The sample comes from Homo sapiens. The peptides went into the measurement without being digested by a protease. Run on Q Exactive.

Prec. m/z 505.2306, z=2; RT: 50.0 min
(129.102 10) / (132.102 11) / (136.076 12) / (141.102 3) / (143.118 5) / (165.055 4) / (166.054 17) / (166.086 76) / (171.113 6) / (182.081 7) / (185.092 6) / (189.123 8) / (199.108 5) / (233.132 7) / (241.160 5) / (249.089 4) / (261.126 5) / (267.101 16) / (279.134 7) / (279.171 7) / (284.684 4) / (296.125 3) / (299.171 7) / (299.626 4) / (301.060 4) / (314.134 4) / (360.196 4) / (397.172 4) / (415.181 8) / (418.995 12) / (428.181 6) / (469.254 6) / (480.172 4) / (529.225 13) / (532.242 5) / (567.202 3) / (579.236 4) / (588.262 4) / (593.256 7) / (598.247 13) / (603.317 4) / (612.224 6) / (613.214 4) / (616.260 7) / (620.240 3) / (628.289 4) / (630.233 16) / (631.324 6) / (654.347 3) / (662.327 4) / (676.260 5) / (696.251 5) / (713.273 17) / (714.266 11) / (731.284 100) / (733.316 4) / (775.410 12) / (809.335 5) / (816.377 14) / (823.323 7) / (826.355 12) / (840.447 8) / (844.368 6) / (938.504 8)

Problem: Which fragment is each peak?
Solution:
* 166.086 = y1 +F
* 279.171 = y2 +L
* 199.108 = b2 +TP
* 415.181 = b4 +SE
* 529.225 = b5 +N
* 616.260 = b6 +S
* 731.284 = b7 +D
* 844.368 = b8 +L
* 397.172 = b4-H2O
* 598.247 = b6-H2O
* 713.273 = b7-H2O
* 826.355 = b8-H2O
* 171.113 = a2
* 588.262 = a6
* 816.377 = a8
* 185.092 = internal-PS
* 296.125 = internal-PSE-H2O
* 314.134 = internal-PSE
* 630.233 = internal-PSENSD

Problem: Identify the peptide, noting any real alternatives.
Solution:
- TPSENSDLF (highly likely)